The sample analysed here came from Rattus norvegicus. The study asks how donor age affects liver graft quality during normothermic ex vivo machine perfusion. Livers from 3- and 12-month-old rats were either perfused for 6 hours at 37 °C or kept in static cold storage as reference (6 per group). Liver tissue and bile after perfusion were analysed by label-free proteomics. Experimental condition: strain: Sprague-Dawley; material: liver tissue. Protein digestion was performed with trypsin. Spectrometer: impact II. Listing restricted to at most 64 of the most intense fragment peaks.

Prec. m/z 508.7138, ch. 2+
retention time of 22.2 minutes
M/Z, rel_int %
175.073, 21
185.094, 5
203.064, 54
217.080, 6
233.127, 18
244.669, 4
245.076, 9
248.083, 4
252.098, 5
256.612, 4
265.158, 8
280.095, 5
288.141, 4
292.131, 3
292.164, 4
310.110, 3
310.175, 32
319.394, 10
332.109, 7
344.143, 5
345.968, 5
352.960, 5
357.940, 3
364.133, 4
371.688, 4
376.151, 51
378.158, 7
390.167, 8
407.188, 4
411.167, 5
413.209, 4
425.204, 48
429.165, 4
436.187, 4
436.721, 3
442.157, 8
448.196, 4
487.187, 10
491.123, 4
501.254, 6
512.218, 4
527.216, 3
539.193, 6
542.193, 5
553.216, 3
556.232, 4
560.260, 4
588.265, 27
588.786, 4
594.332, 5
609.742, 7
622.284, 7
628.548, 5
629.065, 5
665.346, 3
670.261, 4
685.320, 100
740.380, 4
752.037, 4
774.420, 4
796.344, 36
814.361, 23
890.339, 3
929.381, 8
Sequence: SDEPYDYK (0.99)
Modified residues: none | Formula: C45H61N9O18 | Calculated monoisotopic mass: 1015.4135 Da | Precursor error: -0.4 ppm | Bonds covered: 6 of 7 | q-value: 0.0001 | Measured neutral mass: 1015.413 Da | Order not fixed by the main ion series: Y7-K8
Fragment matches: 175.073 = a2; 203.064 = b2; 217.080 = internal DE-CO; 245.076 = internal DE; 292.164 = y2-H2O; 310.175 = y2; 332.109 = b3; 376.151 = internal PYD; 390.167 = internal EPY; 407.188 = y3-H2O; 425.204 = y3; 429.165 = b4; 442.157 = internal YDY; 588.265 = y4; 685.320 = y5; 796.344 = y6-H2O; 814.361 = y6; 929.381 = y7